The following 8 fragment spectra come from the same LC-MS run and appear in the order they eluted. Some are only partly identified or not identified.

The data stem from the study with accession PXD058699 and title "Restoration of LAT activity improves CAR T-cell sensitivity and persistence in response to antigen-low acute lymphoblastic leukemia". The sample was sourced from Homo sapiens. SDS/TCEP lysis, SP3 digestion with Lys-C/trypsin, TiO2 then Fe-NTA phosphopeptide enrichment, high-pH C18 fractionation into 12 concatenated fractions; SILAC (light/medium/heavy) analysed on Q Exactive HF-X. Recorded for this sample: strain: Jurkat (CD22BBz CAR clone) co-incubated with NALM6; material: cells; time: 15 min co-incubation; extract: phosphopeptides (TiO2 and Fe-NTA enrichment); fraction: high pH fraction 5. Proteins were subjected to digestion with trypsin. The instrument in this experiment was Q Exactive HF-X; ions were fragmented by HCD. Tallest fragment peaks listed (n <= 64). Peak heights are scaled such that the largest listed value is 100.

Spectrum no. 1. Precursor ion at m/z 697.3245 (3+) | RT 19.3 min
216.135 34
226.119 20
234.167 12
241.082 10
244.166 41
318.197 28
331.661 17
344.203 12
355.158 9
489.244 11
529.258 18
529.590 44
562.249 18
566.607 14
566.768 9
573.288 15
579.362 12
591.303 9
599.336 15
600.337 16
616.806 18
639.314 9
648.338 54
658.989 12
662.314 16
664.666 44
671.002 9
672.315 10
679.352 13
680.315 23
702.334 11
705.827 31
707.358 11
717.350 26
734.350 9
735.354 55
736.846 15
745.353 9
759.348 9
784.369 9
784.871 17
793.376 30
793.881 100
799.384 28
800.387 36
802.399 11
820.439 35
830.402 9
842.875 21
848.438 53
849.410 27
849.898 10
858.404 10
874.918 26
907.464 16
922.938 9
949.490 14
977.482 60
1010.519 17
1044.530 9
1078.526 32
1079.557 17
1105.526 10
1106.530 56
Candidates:
1) RRS[Phospho]VTPPEEQQEAEEPK	0.50
2) RRSVT[Phospho]PPEEQQEAEEPK	0.40
Positional isomers that this scan does not fully resolve.
Annotation, assuming the first: 664.666 is prec-H3PO4³⁺, 244.166 is y2, 705.827 is y12²⁺, 874.918 is b15-H3PO4²⁺, 680.315 is b5, 562.249 is b4-NH3, 331.661 is b5-H2O²⁺, 662.314 is b5-H2O, 573.288 is y5, 702.334 is y6, 566.768 is b9²⁺, 759.348 is b12²⁺, 830.402 is y7

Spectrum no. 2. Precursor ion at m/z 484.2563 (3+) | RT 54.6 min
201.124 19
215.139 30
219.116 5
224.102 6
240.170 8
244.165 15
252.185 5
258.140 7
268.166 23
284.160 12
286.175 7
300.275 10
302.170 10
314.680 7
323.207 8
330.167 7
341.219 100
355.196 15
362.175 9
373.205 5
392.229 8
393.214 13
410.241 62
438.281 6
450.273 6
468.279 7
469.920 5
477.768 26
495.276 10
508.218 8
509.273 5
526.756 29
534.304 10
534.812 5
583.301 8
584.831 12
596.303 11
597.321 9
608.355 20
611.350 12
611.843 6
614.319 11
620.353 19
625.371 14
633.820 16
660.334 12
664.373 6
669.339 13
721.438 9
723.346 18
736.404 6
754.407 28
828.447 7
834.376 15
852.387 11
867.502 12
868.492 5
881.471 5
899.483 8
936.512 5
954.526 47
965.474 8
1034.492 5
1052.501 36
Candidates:
1) IATISLESKS[Phospho]PPK	0.98
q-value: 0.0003
Annotation: 341.219 is y3, 410.241 is y4-H3PO4, 954.526 is y9-H3PO4, 1052.501 is y9, 215.139 is int TI, 526.756 is y9²⁺, 754.407 is y7-H3PO4, 477.768 is y9-H3PO4²⁺, 268.166 is b3-H2O, 620.353 is y12-H3PO4²⁺, 201.124 is int IS, 723.346 is y6, 633.820 is y11²⁺, 244.165 is y2, 834.376 is y7-H2O, 625.371 is y6-H3PO4, 669.339 is y12²⁺, 284.160 is int TIS-H2O, 660.334 is y12-H2O²⁺, 867.502 is y8-H3PO4, 584.831 is y11-H3PO4²⁺, 852.387 is y7, 302.170 is int TIS, 534.304 is y10-H3PO4²⁺, 362.175 is y6²⁺, 965.474 is y8, 508.218 is y4, 583.301 is y10²⁺, 323.207 is y3-H2O, 286.175 is b3, 330.167 is int SLE, 468.279 is b5-H2O, 1034.492 is y9-H2O

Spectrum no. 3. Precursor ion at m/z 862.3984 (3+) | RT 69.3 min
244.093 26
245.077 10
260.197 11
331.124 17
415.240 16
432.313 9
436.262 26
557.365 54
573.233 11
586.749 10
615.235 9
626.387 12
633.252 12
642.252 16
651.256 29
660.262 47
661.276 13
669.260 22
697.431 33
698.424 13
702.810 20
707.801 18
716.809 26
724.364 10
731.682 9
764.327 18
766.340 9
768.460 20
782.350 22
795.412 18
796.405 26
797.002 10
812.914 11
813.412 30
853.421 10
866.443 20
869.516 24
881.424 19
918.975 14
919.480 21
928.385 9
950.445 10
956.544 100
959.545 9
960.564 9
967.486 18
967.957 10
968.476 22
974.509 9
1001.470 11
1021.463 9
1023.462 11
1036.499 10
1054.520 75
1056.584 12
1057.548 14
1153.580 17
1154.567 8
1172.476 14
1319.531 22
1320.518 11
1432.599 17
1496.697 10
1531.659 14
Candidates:
1) SSSSSSQPEHSAM[Oxidation]LVSTAAS[Phospho]PSLIK	0.90
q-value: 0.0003
Annotation: 956.544 is y10-H3PO4, 1054.520 is y10, 557.365 is y5, 660.262 is b13²⁺, 697.431 is y7-H3PO4, 651.256 is b7, 716.809 is b14²⁺, 244.093 is b3-H2O, 869.516 is y9-H3PO4, 1319.531 is b13, 919.480 is y18-H3PO4²⁺ isotope, 768.460 is y8-H3PO4, 866.443 is y8, 967.486 is y9, 707.801 is b14-H2O²⁺, 795.412 is y7, 1432.599 is b14, 1153.580 is y11, 331.124 is b4-H2O, 1531.659 is b15, 1172.476 is b12, 918.975 is y18-H3PO4²⁺, 633.252 is b7-H2O, 626.387 is y6-H3PO4, 260.197 is y2, 950.445 is y9-NH3, 586.749 is b12²⁺, 724.364 is y6, 967.957 is y18²⁺, 1036.499 is y10-H2O, 766.340 is b15²⁺

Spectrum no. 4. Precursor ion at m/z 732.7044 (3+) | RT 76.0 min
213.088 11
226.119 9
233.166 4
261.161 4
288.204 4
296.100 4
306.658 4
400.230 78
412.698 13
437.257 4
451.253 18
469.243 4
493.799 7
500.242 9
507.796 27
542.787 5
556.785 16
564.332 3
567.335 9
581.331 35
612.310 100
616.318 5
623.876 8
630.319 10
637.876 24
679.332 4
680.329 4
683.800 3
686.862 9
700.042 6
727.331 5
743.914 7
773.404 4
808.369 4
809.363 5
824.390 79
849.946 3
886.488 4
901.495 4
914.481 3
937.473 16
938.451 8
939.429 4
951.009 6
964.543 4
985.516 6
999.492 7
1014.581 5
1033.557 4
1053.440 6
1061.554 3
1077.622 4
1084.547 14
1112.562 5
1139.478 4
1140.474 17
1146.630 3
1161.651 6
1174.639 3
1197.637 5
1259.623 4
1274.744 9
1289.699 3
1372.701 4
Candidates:
1) KS[Phospho]PRPAGPQLFLPDPDPQR	0.99
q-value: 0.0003
Annotation: 612.310 is y5, 824.390 is y7, 400.230 is y3, 581.331 is b11-H3PO4²⁺, 507.796 is b10-H3PO4²⁺, 637.876 is b12-H3PO4²⁺, 451.253 is b9-H3PO4²⁺, 937.473 is y8, 556.785 is b10²⁺, 1084.547 is y9, 412.698 is y7²⁺, 213.088 is int PD, 630.319 is b11²⁺, 1274.744 is b12-H3PO4, 226.119 is int PQ, 686.862 is b12²⁺, 500.242 is b9²⁺, 938.451 is b17-H2O²⁺, 743.914 is b14-H3PO4²⁺, 951.009 is y17²⁺, 985.516 is y18-H3PO4²⁺, 700.042 is prec-H3PO4³⁺, 1161.651 is b11-H3PO4, 1014.581 is b10-H3PO4, 727.331 is y6, 1112.562 is b10, 1197.637 is y10, 296.100 is b2, 1372.701 is b12, 233.166 is int LF-CO, 469.243 is y8²⁺, 261.161 is int LF, 901.495 is b9-H3PO4, 1259.623 is b11, 306.658 is y5²⁺, 849.946 is b16-H3PO4²⁺

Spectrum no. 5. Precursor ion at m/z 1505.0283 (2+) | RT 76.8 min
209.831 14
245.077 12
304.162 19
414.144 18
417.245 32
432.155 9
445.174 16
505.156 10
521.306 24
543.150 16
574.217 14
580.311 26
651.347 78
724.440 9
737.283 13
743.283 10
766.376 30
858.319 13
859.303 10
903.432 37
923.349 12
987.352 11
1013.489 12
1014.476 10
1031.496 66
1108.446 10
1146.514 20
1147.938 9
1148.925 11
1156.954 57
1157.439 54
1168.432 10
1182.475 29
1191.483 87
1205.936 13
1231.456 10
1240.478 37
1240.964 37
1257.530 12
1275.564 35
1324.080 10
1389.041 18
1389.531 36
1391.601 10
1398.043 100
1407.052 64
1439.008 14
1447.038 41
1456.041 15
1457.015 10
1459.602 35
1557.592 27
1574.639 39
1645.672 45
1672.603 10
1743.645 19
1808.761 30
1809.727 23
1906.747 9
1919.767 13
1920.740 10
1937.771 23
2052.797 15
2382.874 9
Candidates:
1) EGMNPS[Phospho]YDEYADS[Phospho]DEDQHDAYLER	0.99
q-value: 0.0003
Annotation: 651.347 is y5, 1031.496 is y8, 1157.439 is y18²⁺, 1645.672 is y14-H3PO4, 1574.639 is y13-H3PO4, 903.432 is y7, 1240.478 is y20-H3PO4²⁺, 1459.602 is y12-H3PO4, 1275.564 is y10, 417.245 is y3, 766.376 is y6, 1808.761 is y15-H3PO4, 1557.592 is y12, 580.311 is y4, 1937.771 is y16-H3PO4, 1146.514 is y9, 304.162 is y2, 1743.645 is y14, 414.144 is b4-H2O, 543.150 is int PS[Phospho]YD, 2052.797 is y17-H3PO4, 1456.041 is prec-H3PO4²⁺, 1013.489 is y8-H2O, 245.077 is int DE, 1148.925 is y18-NH3²⁺, 1672.603 is y13, 1108.446 is y18-H3PO4²⁺, 1168.432 is b10-H3PO4, 1014.476 is y8-NH3, 432.155 is b4, 2382.874 is y19-H3PO4

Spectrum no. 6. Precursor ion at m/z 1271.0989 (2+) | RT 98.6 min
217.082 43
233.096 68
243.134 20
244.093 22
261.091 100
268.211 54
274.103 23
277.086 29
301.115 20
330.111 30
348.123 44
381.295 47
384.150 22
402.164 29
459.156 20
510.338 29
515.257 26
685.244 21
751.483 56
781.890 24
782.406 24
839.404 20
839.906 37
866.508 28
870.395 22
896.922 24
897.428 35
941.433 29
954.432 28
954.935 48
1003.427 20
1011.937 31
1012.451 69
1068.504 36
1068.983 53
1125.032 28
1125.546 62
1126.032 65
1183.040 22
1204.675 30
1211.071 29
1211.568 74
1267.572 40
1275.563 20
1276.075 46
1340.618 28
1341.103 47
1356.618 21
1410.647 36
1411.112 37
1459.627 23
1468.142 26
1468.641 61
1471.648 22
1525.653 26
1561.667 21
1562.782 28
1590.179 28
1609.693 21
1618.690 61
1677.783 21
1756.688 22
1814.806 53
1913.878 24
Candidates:
1) TDQGILVTNQDAC[Carbamidomethyl]ALASSVSS[Phospho]PVK	0.60
2) TDQGILVTNQDAC[Carbamidomethyl]ALASSVS[Phospho]SPVK	0.20
Positional isomers that this scan does not fully resolve.
Annotation, assuming the first: 1211.568 is y23-H2O²⁺, 1125.546 is y11, 1814.806 is y17, 217.082 is b2, 1267.572 is y12-H2O, 941.433 is y9, 402.164 is b4, 1913.878 is y18, 870.395 is y8, 1471.648 is y14, 384.150 is b4-H2O, 1356.618 is y13

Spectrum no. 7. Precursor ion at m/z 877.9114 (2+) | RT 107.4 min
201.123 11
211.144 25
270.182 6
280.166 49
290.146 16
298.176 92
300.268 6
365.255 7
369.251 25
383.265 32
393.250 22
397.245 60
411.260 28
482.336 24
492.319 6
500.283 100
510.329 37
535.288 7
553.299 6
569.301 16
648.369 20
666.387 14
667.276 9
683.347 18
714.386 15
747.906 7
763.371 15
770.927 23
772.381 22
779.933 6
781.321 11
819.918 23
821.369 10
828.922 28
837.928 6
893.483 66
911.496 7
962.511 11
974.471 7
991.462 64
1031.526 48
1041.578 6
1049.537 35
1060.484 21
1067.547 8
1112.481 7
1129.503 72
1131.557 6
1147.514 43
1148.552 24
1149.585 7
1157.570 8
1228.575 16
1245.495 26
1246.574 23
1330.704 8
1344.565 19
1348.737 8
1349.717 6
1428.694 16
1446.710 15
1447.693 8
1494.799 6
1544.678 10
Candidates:
1) IPSIVSS[Phospho]PLNS[Phospho]PLDR	0.98
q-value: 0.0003
Annotation: 500.283 is y4, 298.176 is b3, 893.483 is y8-H3PO4, 991.462 is y8, 397.245 is int PSIV, 280.166 is b3-H2O, 1147.514 is y10-H3PO4, 510.329 is b5, 383.265 is a4, 411.260 is b4, 828.922 is prec-H3PO4²⁺, 1245.495 is y10, 211.144 is b2, 482.336 is a5, 1246.574 is y11-H3PO4, 393.250 is b4-H2O, 772.381 is y14-H3PO4²⁺, 1060.484 is y9-H3PO4, 1344.565 is y11, 683.347 is y6-H3PO4, 290.146 is y2, 569.301 is y5-H3PO4, 1446.710 is y13-H3PO4, 666.387 is b7-H3PO4, 781.321 is y6, 201.123 is int SI, 821.369 is y14²⁺, 1544.678 is y13, 667.276 is y5, 1157.570 is b11-H3PO4, 270.182 is a3, 492.319 is b5-H2O

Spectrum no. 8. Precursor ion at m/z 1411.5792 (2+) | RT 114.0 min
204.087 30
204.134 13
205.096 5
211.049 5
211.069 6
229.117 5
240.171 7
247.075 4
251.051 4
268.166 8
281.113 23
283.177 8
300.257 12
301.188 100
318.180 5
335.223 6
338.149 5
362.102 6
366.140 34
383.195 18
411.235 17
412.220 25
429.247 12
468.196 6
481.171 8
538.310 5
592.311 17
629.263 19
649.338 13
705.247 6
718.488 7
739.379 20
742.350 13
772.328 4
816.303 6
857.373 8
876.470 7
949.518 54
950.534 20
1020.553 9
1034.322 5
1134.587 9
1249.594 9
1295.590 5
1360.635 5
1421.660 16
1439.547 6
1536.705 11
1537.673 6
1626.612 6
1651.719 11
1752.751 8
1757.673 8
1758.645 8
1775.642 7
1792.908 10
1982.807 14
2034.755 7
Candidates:
1) S[Phospho]VVDMDLDDTDDGDDNAPLFYQPGK	0.99
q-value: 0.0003
Annotation: 301.188 is y3, 949.518 is y8, 366.140 is b3, 412.220 is y4-NH3, 739.379 is y6, 629.263 is b6-H3PO4, 383.195 is b4-H3PO4, 411.235 is y4-H2O, 592.311 is y5, 1421.660 is y13, 1982.807 is y18, 204.134 is y2, 742.350 is b7-H3PO4, 649.338 is int PLFYQ, 429.247 is y4, 1651.719 is y15, 1536.705 is y14, 1020.553 is y9, 1134.587 is y10, 268.166 is b3-H3PO4, 481.171 is b4, 1752.751 is y16, 283.177 is y3-H2O, 857.373 is b8-H3PO4, 1775.642 is b17-H3PO4, 362.102 is int DMD, 229.117 is int DL, 338.149 is a3, 247.075 is int DM